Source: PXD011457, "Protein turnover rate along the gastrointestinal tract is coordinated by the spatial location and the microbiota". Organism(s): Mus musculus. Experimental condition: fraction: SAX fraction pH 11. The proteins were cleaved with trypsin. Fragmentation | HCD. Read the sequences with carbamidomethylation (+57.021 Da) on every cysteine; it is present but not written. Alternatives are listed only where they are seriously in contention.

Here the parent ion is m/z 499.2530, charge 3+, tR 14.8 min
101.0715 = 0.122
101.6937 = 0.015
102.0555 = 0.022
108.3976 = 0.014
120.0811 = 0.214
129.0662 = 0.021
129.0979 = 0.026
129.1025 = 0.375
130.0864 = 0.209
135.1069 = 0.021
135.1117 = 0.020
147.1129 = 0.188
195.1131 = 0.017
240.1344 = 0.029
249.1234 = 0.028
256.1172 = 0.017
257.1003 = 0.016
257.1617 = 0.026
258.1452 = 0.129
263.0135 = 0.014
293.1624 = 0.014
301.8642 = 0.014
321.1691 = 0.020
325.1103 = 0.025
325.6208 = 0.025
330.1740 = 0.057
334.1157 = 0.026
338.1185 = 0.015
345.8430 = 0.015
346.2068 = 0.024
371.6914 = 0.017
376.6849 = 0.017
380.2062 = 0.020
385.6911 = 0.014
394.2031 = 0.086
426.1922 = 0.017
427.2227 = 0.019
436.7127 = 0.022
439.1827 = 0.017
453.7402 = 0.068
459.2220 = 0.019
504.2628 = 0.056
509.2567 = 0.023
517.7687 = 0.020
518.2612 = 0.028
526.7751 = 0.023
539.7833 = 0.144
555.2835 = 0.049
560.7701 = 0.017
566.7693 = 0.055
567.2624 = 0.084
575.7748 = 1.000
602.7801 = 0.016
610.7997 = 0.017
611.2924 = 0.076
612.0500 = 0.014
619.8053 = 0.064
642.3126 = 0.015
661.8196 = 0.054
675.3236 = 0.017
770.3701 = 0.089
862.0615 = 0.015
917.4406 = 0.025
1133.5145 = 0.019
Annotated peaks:
y1 +K	147.1129
y3 +AQ	346.2068
b5++	330.1740
b6++ +Q	394.2031
b8++ +FT	518.2612
b9++ +D	575.7748
b10++ +A	611.2924
b11++ +Q	675.3236
y1-H2O	129.1025
y1-NH3	130.0864
y2-H2O	257.1617
y2-NH3	258.1452
b3-NH3	427.2227
b4-NH3	555.2835
b5-NH3	642.3126
b5-H2O++	321.1691
b6-NH3	770.3701
b6-NH3++	385.6911
b7-NH3	917.4406
b7-NH3++	459.2220
b8-H2O++	509.2567
b9-NH3	1133.5145
b9-H2O++	566.7693
b9-NH3++	567.2624
b10-NH3++	602.7801
internal FT	249.1234
imm Q	101.0715
imm F	120.0811
Candidate: RRMQSQFTDAQK
Assignment confidence: 99%
Modified residues: none | Calculated monoisotopic mass: 1494.7361 Da | Intensity explained: 76% | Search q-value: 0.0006 | From protein: Desmoplakin (Dsp, E9Q557) | Location: 618-629 | Organism: Mus musculus | Neutral mass: 1494.737 Da | Stretches of unproven order: R1-S5, F7-T8